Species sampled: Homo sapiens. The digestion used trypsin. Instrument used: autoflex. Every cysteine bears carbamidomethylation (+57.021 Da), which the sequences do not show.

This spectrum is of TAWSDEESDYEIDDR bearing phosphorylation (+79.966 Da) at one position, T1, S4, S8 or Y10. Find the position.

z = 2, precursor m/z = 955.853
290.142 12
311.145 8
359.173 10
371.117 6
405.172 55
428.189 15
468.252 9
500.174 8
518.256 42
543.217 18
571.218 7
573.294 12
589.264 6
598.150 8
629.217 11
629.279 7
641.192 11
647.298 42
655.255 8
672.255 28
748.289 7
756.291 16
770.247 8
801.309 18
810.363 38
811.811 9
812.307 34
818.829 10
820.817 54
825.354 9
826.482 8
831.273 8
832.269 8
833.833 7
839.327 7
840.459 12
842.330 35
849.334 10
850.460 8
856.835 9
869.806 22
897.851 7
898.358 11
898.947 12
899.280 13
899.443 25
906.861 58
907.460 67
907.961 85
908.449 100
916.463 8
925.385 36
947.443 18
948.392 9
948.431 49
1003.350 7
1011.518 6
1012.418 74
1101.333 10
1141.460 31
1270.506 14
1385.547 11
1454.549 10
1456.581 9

S4 carries the modification: TAWS[+79.9663]DEESDYEIDDR. Ion evidence (b3 at 359.173 and y13²⁺ at 869.806) fits S4, not T1. With the modification on S4 there is a fit to y8 at 1012.418, y9 at 1141.460 and y10 at 1270.506; with it on S8 there is not. Agreement with y6 at 810.363, y7 at 925.385 and y8 at 1012.418 is found for S4 but not for Y10.

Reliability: secure, 99%
Peak identities:
| m/z | ion |
|---|---|
| 290.142 | y2 |
| 359.173 | b3 |
| 405.172 | y3 |
| 428.189 | b4-H3PO4 |
| 518.256 | y4 |
| 543.217 | b5-H3PO4 |
| 598.150 | internal WS[+79.9663]DE |
| 629.279 | y5-H2O |
| 641.192 | b5 |
| 647.298 | y5 |
| 672.255 | b6-H3PO4 |
| 770.247 | b6 |
| 801.309 | b7-H3PO4 |
| 810.363 | y6 |
| 820.817 | y13-H3PO4²⁺ |
| 869.806 | y13²⁺ |
| 899.280 | b7 |
| 906.861 | precursor-H3PO4²⁺ |
| 925.385 | y7 |
| 1003.350 | b9-H3PO4 |
| 1012.418 | y8 |
| 1101.333 | b9 |
| 1141.460 | y9 |
| 1270.506 | y10 |
| 1385.547 | y11 |
| 1454.549 | y12-H3PO4 |